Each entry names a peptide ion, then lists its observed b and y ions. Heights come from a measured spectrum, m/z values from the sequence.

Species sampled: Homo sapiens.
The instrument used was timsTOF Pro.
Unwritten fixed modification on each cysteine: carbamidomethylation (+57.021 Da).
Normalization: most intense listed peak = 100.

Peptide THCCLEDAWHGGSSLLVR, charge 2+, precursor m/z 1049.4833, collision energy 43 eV
387.271/62 <y3>
399.145/59 <b3>
559.175/72 <b4>
587.388/64 <y5>
672.259/13 <b5>
674.420/100 <y6>
731.441/14 <y7>
788.462/53 <y8>
801.302/36 <b6>
916.329/36 <b7>
925.521/42 <y9>
1111.601/37 <y10>
1173.445/79 <b9>
1297.665/71 <y12>

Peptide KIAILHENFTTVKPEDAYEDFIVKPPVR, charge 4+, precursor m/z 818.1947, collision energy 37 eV
298.698/36 <y5^2+>
313.223/5 <b3>
348.232/19 <y6^2+>
371.240/15 <y3>
404.774/11 <y7^2+>
426.307/17 <b4>
460.272/15 <b8^2+>
468.293/100 <y4>
478.308/42 <y8^2+>
535.821/2 <y9^2+>
539.392/22 <b5>
584.330/6 <b10^2+>
596.388/33 <y5>
634.854/14 <b11^2+>
676.450/18 <b6>
681.874/25 <y11^2+>
684.388/11 <b12^2+>
695.456/27 <y6>
717.393/8 <y12^2+>
748.435/15 <b13^2+>
774.906/18 <y13^2+>
805.493/6 <b7>
808.540/22 <y7>
839.428/15 <y14^2+>
861.483/13 <b15^2+>
887.954/22 <y15^2+>
952.002/11 <y16^2+>
955.609/6 <y8>
1036.047/21 <b18^2+>
1052.060/11 <y18^2+>
1066.604/2 <b9>
1070.636/3 <y9>
1102.583/10 <y19^2+>
1158.081/8 <b20^2+>
1231.616/14 <b21^2+>
1233.139/12 <y21^2+>
1288.158/18 <b22^2+>
1297.661/10 <y22^2+>
1337.692/11 <b23^2+>
1366.190/8 <y23^2+>

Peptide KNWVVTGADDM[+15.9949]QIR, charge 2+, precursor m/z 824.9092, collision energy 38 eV
243.145/16 <b2>
288.203/14 <y2>
429.224/33 <b3>
528.293/48 <b4>
563.297/35 <y4>
627.361/28 <b5>
678.324/5 <y5>
728.409/19 <b6>
785.430/40 <b7>
793.351/100 <y6>
856.468/18 <b8>
864.388/41 <y7>
921.409/11 <y8>
971.495/6 <b9>
1022.457/70 <y9>
1086.521/11 <b10>
1121.526/48 <y10>
1220.594/24 <y11>
1406.673/12 <y12>
1520.716/21 <y13>

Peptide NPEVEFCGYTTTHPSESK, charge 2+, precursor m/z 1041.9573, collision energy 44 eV
212.103/53 <b2>
341.146/51 <b3>
363.187/100 <y3>
440.214/64 <b4>
450.219/73 <y4>
547.272/87 <y5>
569.257/58 <b5>
684.331/41 <y6>
716.325/41 <b6>
785.379/9 <y7>
876.356/53 <b7>
886.427/46 <y8>
933.377/13 <b8>
987.474/57 <y9>
1096.440/38 <b9>
1150.537/51 <y10>
1197.488/33 <b10>
1207.559/21 <y11>
1298.536/50 <b11>
1367.590/39 <y12>
1399.583/42 <b12>
1514.658/27 <y13>
1536.642/25 <b13>
1643.701/23 <y14>

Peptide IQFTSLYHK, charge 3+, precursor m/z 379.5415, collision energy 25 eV
242.150/12 <b2>
284.172/100 <y2>
374.703/17 <y6^2+>
389.218/16 <b3>
447.235/26 <y3>
448.237/10 <y7^2+>
490.266/9 <b4>
512.267/3 <y8^2+>
560.319/19 <y4>
647.351/60 <y5>
748.399/18 <y6>
895.467/6 <y7>

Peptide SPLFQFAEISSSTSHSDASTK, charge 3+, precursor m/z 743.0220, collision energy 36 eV
298.176/92 <b3>
335.193/55 <y3>
373.177/75 <y7^2+>
406.230/100 <y4>
416.693/40 <y8^2+>
445.245/36 <b4>
467.217/49 <y9^2+>
510.733/49 <y10^2+>
521.257/19 <y5>
573.303/50 <b5>
597.765/9 <y12^2+>
608.289/35 <y6>
654.307/82 <y13^2+>
718.829/54 <y14^2+>
720.372/41 <b6>
745.348/27 <y7>
754.347/52 <y15^2+>
791.409/26 <b7>
827.881/71 <y16^2+>
832.380/30 <y8>
853.905/18 <b16^2+>
891.911/62 <y17^2+>
920.451/45 <b8>
933.427/16 <y9>
965.445/74 <y18^2+>
1020.459/45 <y10>
1021.987/56 <y19^2+>
1033.535/7 <b9>
1107.491/30 <y11>
1194.523/59 <y12>
1307.607/16 <y13>

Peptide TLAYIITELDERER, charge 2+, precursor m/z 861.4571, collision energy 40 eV
286.176/76 <b3>
304.162/55 <y2>
449.239/100 <b4>
460.263/36 <y3>
562.324/60 <b5>
589.305/81 <y4>
704.332/28 <y5>
817.416/65 <y6>
905.498/28 <b8>
1018.582/46 <b9>
1047.506/16 <y8>
1133.609/44 <b10>
1160.591/28 <y9>
1436.738/44 <y11>